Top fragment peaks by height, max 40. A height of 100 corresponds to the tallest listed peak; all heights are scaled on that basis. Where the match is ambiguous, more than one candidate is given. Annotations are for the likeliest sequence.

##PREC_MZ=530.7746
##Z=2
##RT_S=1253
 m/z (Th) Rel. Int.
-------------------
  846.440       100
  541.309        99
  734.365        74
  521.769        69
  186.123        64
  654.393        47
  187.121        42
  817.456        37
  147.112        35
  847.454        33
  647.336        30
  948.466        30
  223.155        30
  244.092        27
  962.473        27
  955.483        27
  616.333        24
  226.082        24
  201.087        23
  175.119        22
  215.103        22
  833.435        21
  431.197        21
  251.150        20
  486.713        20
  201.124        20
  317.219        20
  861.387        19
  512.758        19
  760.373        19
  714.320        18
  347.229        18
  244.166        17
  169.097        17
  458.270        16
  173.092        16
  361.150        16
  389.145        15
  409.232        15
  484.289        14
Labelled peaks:
| m/z | ion |
|---|---|
| 147.112 | y(1) |
| 226.082 | b(2)-H2O |
| 244.092 | b(2) |
| 347.229 | y(3) |
| 389.145 | b(3)-H2O |
| 409.232 | y(7)++ |
| 484.289 | y(4) |
| 521.769 | precursor-H2O++ |
| 541.309 | y(5) |
| 654.393 | y(6) |
| 714.320 | b(6) |
| 817.456 | y(7) |
Best candidate: ENYLGHSIK
Confidence: 99%
Mods: none
Order taken from the database: E1-N2, S7-I8

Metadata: Biological source: Arabidopsis thaliana. Affinity purification coupled to mass spectrometry in Arabidopsis cell suspension cultures was used to define the composition of the outer kinetochore KMN complex in plants. DSN1, CSM1 (N- and C-terminal GSrhino fusions) and KNL1 (N-terminal fusion) served as baits, each purified in triplicate. Interactors were filtered against a large control AP-MS dataset of non-related baits. The sample: material: cell suspension culture; extract: GSrhino affinity purification, on-bead digest. Enzyme: trypsin. Instrument of acquisition: Q Exactive.